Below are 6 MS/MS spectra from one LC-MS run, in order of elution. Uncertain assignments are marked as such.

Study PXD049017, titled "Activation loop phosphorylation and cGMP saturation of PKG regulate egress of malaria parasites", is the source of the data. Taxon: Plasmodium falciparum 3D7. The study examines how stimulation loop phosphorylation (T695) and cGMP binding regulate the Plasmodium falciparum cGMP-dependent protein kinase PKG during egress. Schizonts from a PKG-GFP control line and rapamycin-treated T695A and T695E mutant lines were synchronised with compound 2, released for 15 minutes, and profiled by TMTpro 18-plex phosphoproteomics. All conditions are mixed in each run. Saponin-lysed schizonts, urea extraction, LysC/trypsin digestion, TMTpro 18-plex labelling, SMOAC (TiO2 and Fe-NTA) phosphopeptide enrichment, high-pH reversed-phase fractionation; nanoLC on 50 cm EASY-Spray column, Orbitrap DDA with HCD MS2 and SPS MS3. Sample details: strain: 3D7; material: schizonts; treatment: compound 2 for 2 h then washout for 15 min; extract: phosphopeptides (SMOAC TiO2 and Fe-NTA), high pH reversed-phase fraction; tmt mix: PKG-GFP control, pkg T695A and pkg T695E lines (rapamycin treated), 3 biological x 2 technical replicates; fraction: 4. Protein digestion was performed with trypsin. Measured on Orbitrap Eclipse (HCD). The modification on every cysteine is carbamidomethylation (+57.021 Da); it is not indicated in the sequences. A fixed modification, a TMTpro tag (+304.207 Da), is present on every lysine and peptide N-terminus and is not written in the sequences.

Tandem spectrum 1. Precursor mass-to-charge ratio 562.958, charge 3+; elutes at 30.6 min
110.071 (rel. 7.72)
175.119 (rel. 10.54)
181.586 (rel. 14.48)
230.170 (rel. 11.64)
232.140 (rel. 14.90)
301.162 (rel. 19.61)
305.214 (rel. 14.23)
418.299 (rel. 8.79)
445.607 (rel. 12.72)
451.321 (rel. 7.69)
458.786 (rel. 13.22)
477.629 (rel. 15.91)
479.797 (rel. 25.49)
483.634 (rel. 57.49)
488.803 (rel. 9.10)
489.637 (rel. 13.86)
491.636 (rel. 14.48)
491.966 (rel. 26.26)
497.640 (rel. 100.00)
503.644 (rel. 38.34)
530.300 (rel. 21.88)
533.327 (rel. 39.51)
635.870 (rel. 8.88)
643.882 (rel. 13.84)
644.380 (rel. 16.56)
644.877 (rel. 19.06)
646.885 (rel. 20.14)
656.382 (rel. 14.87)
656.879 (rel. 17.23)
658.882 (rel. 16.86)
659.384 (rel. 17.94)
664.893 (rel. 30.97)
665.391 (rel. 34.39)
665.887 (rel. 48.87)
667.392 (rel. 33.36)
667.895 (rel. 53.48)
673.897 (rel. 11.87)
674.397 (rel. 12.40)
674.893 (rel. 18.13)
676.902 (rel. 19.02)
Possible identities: {"IDS(+79.97)KRS(+79.97)GR": "70%", "anything else": "30%"}
Annotated peaks:
110.071 (rel. 7.72) = n/a
175.119 (rel. 10.54) = y1
181.586 (rel. 14.48) = n/a
230.170 (rel. 11.64) = n/a
232.140 (rel. 14.90) = y2
301.162 (rel. 19.61) = y3-H3PO4
305.214 (rel. 14.23) = intact tag
418.299 (rel. 8.79) = b1
445.607 (rel. 12.72) = n/a
451.321 (rel. 7.69) = n/a
458.786 (rel. 13.22) = n/a
477.629 (rel. 15.91) = n/a
479.797 (rel. 25.49) = n/a
483.634 (rel. 57.49) = n/a
488.803 (rel. 9.10) = n/a
489.637 (rel. 13.86) = n/a
491.636 (rel. 14.48) = n/a
491.966 (rel. 26.26) = n/a
497.640 (rel. 100.00) = n/a
503.644 (rel. 38.34) = n/a
530.300 (rel. 21.88) = p-H3PO4+++
533.327 (rel. 39.51) = b2
635.870 (rel. 8.88) = b5-H2O++
643.882 (rel. 13.84) = n/a
644.380 (rel. 16.56) = n/a
644.877 (rel. 19.06) = b5++
646.885 (rel. 20.14) = n/a
656.382 (rel. 14.87) = n/a
656.879 (rel. 17.23) = n/a
658.882 (rel. 16.86) = n/a
659.384 (rel. 17.94) = n/a
664.893 (rel. 30.97) = n/a
665.391 (rel. 34.39) = n/a
665.887 (rel. 48.87) = n/a
667.392 (rel. 33.36) = n/a
667.895 (rel. 53.48) = n/a
673.897 (rel. 11.87) = n/a
674.397 (rel. 12.40) = n/a
674.893 (rel. 18.13) = n/a
676.902 (rel. 19.02) = n/a

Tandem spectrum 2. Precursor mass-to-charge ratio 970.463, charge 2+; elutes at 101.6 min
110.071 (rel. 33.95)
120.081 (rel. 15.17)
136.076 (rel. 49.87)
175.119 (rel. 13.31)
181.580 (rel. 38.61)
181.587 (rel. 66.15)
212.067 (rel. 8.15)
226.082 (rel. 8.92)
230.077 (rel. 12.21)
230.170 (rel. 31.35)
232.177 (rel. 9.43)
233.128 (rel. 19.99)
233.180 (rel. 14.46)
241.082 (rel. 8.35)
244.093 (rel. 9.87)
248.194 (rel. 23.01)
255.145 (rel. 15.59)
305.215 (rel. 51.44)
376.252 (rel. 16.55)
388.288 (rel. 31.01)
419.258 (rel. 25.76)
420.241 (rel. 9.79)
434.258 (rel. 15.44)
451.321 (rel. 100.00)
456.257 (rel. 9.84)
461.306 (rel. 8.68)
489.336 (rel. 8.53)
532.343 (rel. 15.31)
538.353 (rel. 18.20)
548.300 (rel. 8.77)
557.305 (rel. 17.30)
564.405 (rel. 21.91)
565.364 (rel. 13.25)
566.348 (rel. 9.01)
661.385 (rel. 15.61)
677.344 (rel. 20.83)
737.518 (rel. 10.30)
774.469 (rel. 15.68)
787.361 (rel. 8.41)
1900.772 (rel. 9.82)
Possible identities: unknown

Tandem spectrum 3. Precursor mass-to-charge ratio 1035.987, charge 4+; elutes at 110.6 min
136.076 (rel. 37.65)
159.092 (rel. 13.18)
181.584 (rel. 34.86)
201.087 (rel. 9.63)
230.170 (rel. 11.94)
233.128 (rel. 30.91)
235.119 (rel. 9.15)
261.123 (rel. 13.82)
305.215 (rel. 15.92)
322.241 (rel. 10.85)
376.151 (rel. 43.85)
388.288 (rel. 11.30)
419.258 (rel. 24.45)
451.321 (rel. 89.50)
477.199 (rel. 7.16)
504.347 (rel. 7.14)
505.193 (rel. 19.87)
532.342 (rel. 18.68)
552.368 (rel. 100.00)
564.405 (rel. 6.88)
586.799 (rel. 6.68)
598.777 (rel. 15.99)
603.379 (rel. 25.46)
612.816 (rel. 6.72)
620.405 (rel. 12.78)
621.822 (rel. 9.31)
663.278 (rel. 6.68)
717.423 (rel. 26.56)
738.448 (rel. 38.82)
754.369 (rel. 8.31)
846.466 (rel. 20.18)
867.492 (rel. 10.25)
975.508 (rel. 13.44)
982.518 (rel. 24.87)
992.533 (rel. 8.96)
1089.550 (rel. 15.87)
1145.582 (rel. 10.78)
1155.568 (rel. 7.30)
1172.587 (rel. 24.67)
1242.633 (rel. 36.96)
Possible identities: unidentified

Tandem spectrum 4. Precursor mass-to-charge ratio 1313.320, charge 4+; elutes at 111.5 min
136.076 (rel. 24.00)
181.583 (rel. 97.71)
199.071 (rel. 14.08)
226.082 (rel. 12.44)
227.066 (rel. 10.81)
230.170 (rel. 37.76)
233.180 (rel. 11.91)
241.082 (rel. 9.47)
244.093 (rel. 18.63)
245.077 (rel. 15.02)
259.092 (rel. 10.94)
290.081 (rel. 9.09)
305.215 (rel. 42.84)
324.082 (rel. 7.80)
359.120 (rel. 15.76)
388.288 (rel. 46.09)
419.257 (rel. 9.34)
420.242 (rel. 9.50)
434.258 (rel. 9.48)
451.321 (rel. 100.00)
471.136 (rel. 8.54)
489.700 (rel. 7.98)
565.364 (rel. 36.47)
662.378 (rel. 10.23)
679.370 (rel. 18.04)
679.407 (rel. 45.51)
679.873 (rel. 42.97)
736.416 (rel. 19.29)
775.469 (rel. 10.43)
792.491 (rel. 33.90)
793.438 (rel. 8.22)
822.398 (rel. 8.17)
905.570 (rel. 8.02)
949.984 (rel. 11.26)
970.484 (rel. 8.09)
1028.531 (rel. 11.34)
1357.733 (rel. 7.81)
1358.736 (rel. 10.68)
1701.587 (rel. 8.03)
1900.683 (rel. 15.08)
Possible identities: unidentified

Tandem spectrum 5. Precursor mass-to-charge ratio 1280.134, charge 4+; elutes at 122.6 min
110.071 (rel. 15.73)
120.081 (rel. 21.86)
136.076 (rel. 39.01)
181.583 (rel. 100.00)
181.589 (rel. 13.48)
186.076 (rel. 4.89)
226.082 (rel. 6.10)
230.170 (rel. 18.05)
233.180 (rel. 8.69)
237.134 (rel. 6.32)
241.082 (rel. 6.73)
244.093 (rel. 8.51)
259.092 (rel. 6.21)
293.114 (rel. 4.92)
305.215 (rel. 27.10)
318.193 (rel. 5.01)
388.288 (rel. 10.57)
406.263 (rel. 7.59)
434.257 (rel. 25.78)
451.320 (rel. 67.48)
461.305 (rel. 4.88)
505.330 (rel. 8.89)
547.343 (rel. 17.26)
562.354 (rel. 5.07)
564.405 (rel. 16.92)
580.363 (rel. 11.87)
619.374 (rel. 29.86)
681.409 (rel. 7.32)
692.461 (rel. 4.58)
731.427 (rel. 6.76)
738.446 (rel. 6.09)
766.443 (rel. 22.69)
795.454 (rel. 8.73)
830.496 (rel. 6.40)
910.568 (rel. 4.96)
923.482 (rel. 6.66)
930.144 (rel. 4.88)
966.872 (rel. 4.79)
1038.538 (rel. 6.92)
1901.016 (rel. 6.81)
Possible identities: {"ELPSVLS(+79.97)DKNEEQNNNFVHVVNDIENNEGIDQNTEK": "90%"}
Calculated mass: 5116.5084 Da; Protein's organism: Plasmodium falciparum
Annotated peaks:
110.071 (rel. 15.73) = imm(H)
120.081 (rel. 21.86) = imm(F)
136.076 (rel. 39.01) = n/a
181.583 (rel. 100.00) = n/a
181.589 (rel. 13.48) = n/a
186.076 (rel. 4.89) = n/a
226.082 (rel. 6.10) = n/a
230.170 (rel. 18.05) = n/a
233.180 (rel. 8.69) = n/a
237.134 (rel. 6.32) = n/a
241.082 (rel. 6.73) = n/a
244.093 (rel. 8.51) = n/a
259.092 (rel. 6.21) = n/a
293.114 (rel. 4.92) = n/a
305.215 (rel. 27.10) = intact tag
318.193 (rel. 5.01) = n/a
388.288 (rel. 10.57) = n/a
406.263 (rel. 7.59) = a1
434.257 (rel. 25.78) = b1
451.320 (rel. 67.48) = y1
461.305 (rel. 4.88) = n/a
505.330 (rel. 8.89) = n/a
547.343 (rel. 17.26) = b2
562.354 (rel. 5.07) = y2-H2O
564.405 (rel. 16.92) = n/a
580.363 (rel. 11.87) = y2
619.374 (rel. 29.86) = n/a
681.409 (rel. 7.32) = y3
692.461 (rel. 4.58) = n/a
731.427 (rel. 6.76) = b4
738.446 (rel. 6.09) = n/a
766.443 (rel. 22.69) = n/a
795.454 (rel. 8.73) = y4
830.496 (rel. 6.40) = b5
910.568 (rel. 4.96) = n/a
923.482 (rel. 6.66) = n/a
930.144 (rel. 4.88) = n/a
966.872 (rel. 4.79) = n/a
1038.538 (rel. 6.92) = y6
1901.016 (rel. 6.81) = n/a

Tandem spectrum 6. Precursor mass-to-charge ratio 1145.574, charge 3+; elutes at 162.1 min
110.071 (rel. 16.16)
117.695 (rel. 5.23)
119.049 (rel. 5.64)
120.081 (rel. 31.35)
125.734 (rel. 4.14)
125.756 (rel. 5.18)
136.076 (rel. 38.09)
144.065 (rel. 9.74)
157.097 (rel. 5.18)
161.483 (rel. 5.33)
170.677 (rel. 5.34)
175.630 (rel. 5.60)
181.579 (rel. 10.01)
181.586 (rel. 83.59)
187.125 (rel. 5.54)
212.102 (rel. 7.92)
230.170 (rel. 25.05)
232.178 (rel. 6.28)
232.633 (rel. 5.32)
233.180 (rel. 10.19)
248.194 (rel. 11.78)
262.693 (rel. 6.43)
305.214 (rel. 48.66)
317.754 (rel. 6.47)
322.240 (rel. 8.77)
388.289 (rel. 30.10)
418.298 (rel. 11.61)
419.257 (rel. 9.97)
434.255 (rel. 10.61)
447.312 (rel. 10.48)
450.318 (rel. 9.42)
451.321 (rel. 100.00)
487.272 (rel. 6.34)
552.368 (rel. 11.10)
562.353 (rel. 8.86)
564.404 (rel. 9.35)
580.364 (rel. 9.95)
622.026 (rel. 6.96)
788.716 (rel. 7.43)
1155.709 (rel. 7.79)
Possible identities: unassigned